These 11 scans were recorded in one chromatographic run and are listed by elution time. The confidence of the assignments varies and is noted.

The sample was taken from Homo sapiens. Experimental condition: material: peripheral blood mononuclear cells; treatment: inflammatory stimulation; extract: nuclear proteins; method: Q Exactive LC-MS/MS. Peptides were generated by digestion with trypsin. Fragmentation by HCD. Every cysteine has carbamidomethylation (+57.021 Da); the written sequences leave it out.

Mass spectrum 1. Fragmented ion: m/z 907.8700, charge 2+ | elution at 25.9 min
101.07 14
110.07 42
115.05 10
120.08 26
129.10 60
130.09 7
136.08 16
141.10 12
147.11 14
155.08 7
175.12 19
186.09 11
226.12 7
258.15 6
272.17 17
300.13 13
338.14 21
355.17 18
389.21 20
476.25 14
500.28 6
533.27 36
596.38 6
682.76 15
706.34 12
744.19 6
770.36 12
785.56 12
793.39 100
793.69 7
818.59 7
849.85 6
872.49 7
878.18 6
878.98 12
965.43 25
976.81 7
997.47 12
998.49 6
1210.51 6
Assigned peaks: 147.11 y1, 389.21 y4, 476.25 y5, 533.27 y6, 793.39 y8, 965.43 y10, 1210.51 y12, 129.10 y1-H2O, 130.09 y1-NH3, 258.15 y2-NH3, 186.09 int GGA, 101.07 imm(Q), 136.08 imm(Y)
Candidate: [Carbamyl]-MGGGGAMNMGDPYGSGGQK
P(correct): 0.90
Monoisotopic mass: 1813.7182 Da | Precursor neutral mass: 1813.725 Da

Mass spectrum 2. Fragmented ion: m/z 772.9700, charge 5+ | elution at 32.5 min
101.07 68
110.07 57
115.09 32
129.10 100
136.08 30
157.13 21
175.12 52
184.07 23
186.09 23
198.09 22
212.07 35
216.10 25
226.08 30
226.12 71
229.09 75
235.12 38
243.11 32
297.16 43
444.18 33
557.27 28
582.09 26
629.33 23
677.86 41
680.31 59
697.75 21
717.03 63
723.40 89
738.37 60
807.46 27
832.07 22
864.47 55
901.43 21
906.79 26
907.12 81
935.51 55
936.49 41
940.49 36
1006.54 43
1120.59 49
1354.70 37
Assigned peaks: 175.12 y1, 807.46 y7, 864.47 y8, 935.51 y9, 1006.54 y10, 1120.59 y11, 629.33 y12^2, 1354.70 y13, 677.86 y13^2, 906.79 y27^3, 229.09 b2, 444.18 b4, 557.27 b5, 212.07 b2-NH3, 198.09 int ASG-H2O, 216.10 int ASG, 226.12 int AGP, 297.16 int PQA, 101.07 imm(Q), 110.07 imm(H), 907.12 y27^3 isotope
Candidate: NNSQIASGQN[Deamidated]QPQAAAGSHQLSMGQPHNAAGPSPHTLR
P(correct): 0.25
Runners-up: NNSQIASGQNQPQAAAGSHQLSMGQ[Deamidated]PHNAAGPSPHTLR 0.15; NNSQIASGQNQPQ[Deamidated]AAAGSHQLSMGQPHNAAGPSPHTLR 0.15; NNSQIASGQNQ[Deamidated]PQAAAGSHQLSMGQPHNAAGPSPHTLR 0.10; other 0.35
Localization is not certain.
Precursor neutral mass: 3859.814 Da

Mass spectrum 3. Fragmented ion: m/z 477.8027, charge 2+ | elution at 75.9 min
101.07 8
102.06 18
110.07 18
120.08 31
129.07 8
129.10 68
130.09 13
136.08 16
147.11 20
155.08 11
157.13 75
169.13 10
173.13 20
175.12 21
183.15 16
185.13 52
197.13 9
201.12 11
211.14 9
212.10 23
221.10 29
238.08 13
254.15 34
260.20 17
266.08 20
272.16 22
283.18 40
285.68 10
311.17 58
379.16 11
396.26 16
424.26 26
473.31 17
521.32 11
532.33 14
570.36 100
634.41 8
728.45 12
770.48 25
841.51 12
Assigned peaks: 147.11 y1, 260.20 y2, 570.36 y6, 285.68 y6^2, 770.48 y8, 841.51 y9, 185.13 b2, 272.16 b3, 129.10 y1-H2O, 130.09 y1-NH3, 254.15 b3-H2O, 157.13 a2, 155.08 int PG, 173.13 int SL-CO, 183.15 int LP-CO, 201.12 int SL, 211.14 int LP, 212.10 int PGG, 311.17 int PGGV, 424.26 int PGGVL
Candidate: LASLPGGVLK
P(correct): 0.99
Monoisotopic mass: 953.5910 Da | Precursor neutral mass: 953.591 Da

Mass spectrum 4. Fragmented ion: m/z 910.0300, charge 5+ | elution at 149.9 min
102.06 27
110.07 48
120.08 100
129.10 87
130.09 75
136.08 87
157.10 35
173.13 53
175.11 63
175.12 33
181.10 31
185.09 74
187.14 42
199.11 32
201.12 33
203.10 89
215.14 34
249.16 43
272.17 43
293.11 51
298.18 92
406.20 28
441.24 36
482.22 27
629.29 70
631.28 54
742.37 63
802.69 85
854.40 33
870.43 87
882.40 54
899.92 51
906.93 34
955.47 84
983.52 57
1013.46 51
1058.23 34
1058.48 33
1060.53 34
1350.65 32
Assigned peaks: 175.12 y1, 482.22 y3, 629.29 y4, 742.37 y5, 870.43 y6, 983.52 y7, 899.92 y14^2, 203.10 b2, 185.09 b2-H2O, 298.18 b3-H2O, 175.11 a2, 129.10 int VG-CO, 157.10 int VG, 187.14 int TI-CO, 215.14 int TI, 293.11 int YE, 406.20 int IYE, 102.06 imm(E), 110.07 imm(H), 120.08 imm(F), 136.08 imm(Y)
Candidate: TTIYEIQDDRGKM[Oxidation]DVVGTGQCHNIPCEEGDKLQLFCFR
P(correct): 0.90
Monoisotopic mass: 4545.0821 Da | Precursor neutral mass: 4545.114 Da

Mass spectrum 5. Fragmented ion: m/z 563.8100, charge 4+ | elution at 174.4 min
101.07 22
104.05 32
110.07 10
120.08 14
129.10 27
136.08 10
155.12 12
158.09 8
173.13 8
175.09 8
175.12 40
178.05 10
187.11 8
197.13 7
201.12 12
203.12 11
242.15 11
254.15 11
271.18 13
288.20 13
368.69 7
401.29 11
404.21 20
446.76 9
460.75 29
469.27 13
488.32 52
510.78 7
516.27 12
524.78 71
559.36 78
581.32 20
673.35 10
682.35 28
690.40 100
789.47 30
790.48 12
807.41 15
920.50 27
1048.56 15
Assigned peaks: 175.12 y1, 288.20 y2, 401.29 y3, 488.32 y4, 559.36 y5, 690.40 y6, 789.47 y7, 368.69 b6^2, 807.41 b7, 404.21 b7^2, 920.50 b8, 460.75 b8^2, 1048.56 b9, 524.78 b9^2, 581.32 b10^2, 682.35 b12^2, 158.09 y1-NH3, 271.18 y2-NH3, 516.27 b9-NH3^2, 673.35 b12-H2O^2, 173.13 int IS-CO, 201.12 int IS, 242.15 int LQ, 101.07 imm(Q), 104.05 imm(M), 110.07 imm(H)
Candidate: KVQHQDALQISDVVMASLLR with an M+1 precursor
P(correct): 0.90
Monoisotopic mass: 2250.2154 Da | Precursor neutral mass: 2251.211 Da (M+1 peak)

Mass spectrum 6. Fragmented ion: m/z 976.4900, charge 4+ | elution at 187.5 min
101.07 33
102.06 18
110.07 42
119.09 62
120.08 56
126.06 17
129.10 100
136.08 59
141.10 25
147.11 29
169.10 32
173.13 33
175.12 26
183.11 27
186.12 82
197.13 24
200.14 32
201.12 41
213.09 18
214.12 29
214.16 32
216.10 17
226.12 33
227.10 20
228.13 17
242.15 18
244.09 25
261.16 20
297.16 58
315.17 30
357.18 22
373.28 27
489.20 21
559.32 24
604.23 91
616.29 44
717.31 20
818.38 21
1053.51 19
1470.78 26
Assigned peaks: 147.11 y1, 261.16 y2, 559.32 y5, 818.38 y15^2, 201.12 b2, 315.17 b3, 129.10 y1-H2O, 183.11 b2-H2O, 297.16 b3-H2O, 173.13 a2, 242.15 int IGA, 244.09 int GAD, 357.18 int QID, 101.07 imm(Q), 102.06 imm(E), 120.08 imm(F)
Candidate: VTNIGNQQIDKVFNNIGADLLTGSESENKEDGLQNK
P(correct): 0.60
Runners-up: other 0.40
Precursor neutral mass: 3901.931 Da

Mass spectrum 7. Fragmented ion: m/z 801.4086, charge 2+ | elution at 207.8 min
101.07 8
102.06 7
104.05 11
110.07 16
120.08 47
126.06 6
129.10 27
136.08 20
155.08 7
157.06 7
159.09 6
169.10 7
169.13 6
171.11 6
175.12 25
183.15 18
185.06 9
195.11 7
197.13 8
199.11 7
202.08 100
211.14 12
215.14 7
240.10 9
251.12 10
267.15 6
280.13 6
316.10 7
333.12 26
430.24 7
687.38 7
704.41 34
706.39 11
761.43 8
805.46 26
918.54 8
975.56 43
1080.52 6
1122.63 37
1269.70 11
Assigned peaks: 175.12 y1, 704.41 y6, 805.46 y7, 918.54 y8, 975.56 y9, 1122.63 y10, 1269.70 y11, 202.08 b2, 333.12 b3, 687.38 y6-NH3, 185.06 b2-NH3, 316.10 b3-NH3, 171.11 int GL, 183.15 int PL-CO, 197.13 int LT-H2O, 199.11 int TP, 211.14 int PL, 215.14 int LT, 104.05 imm(M), 120.08 imm(F), 136.08 imm(Y)
Candidate: SNMFFGLTPLYGVR
P(correct): 0.99
Monoisotopic mass: 1600.8072 Da | Precursor neutral mass: 1600.803 Da

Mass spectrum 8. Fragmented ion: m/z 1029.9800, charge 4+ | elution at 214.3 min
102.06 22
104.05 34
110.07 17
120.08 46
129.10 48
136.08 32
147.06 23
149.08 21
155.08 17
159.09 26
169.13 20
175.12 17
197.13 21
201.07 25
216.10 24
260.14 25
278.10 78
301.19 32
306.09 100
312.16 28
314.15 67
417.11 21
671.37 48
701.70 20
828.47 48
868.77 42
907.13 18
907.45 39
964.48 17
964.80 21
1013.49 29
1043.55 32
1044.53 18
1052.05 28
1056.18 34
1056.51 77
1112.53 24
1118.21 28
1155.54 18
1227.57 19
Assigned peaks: 301.19 y3, 828.47 y8, 671.37 y12^2, 1052.05 y18^2, 701.70 y18^3, 868.77 y23^3, 907.13 y24^3, 964.48 y26^3, 1013.49 y27^3, 1056.18 y29^3, 1118.21 y30^3, 129.10 y1-H2O, 1043.55 y18-NH3^2, 102.06 imm(E), 104.05 imm(M), 120.08 imm(F), 159.09 imm(W), 1056.51 y29^3 isotope
Candidate: M[Oxidation]CINTEWGAFGDDGSLEDIRTEFDREIDRGSLNPGK
P(correct): 0.90
Monoisotopic mass: 4115.8589 Da | Precursor neutral mass: 4115.891 Da

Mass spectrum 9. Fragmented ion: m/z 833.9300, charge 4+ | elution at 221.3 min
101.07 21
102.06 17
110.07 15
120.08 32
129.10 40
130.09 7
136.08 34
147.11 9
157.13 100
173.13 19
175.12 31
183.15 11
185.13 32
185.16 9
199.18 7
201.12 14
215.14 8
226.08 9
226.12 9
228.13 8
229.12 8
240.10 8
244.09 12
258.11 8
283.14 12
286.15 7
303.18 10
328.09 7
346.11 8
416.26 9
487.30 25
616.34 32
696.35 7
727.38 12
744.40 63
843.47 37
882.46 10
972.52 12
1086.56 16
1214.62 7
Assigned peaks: 175.12 y1, 303.18 y2, 416.26 y3, 487.30 y4, 616.34 y5, 744.40 y6, 843.47 y7, 972.52 y8, 1086.56 y9, 1214.62 y10, 185.13 b2, 286.15 y2-NH3, 727.38 y6-NH3, 157.13 a2, 173.13 int LS-CO, 201.12 int LS, 215.14 int TL, 226.08 int NE-H2O, 228.13 int VQ, 229.12 int EV, 240.10 int EQ-H2O, 244.09 int NE, 258.11 int EQ, 101.07 imm(Q), 102.06 imm(E)
Candidate: AIESM[Oxidation]EQQLSELKKTLSSVQNEVQEALQR
P(correct): 0.90
Monoisotopic mass: 3331.6929 Da | Precursor neutral mass: 3331.691 Da

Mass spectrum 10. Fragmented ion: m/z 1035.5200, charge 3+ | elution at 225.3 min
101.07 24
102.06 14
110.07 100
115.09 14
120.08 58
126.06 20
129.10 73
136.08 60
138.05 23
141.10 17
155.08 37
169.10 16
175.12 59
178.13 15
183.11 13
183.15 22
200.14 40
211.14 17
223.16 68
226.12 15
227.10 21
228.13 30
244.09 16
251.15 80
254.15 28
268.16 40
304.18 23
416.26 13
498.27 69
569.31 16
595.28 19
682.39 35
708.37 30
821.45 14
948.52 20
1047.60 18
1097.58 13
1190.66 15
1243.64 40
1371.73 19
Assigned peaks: 175.12 y1, 498.27 y4, 569.31 y5, 682.39 y6, 1243.64 y11, 1371.73 y12, 251.15 b2, 595.28 b6, 708.37 b7, 821.45 b8, 304.18 b3-H2O, 223.16 a2, 141.10 int AP-CO, 169.10 int AP, 200.14 int IN-CO, 227.10 int PE, 228.13 int IN, 244.09 int NE, 102.06 imm(E), 110.07 imm(H), 120.08 imm(F), 136.08 imm(Y)
Candidate: HLASDAIINENYDYLKGFLEDLAPPER with an M+1 precursor
P(correct): 0.90
Monoisotopic mass: 3102.5298 Da | Precursor neutral mass: 3103.538 Da (M+1 peak)

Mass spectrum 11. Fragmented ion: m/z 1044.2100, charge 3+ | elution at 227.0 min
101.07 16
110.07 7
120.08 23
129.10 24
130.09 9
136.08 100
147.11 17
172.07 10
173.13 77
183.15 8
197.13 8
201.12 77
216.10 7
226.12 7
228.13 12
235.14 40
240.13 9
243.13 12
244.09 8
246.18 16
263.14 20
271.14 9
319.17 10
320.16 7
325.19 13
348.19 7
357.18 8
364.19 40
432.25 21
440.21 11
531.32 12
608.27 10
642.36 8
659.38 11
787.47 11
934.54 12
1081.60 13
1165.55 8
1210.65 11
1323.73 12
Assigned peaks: 147.11 y1, 246.18 y2, 432.25 y4, 531.32 y5, 659.38 y6, 787.47 y7, 934.54 y8, 1081.60 y9, 1210.65 y10, 1323.73 y11, 201.12 b2, 364.19 b3, 129.10 y1-H2O, 130.09 y1-NH3, 173.13 a2, 172.07 int GN, 216.10 int SQ, 228.13 int NL, 235.14 int VY-CO, 243.13 int LE, 244.09 int DQ, 263.14 int VY, 271.14 int VGN, 320.16 int YVG, 357.18 int DQL, 101.07 imm(Q), 120.08 imm(F), 136.08 imm(Y)
Candidate: TVYVGNLNSQTTTADQLLEFFKQVGEVK with an M+1 precursor
P(correct): 0.90
Monoisotopic mass: 3128.6030 Da | Precursor neutral mass: 3129.608 Da (M+1 peak)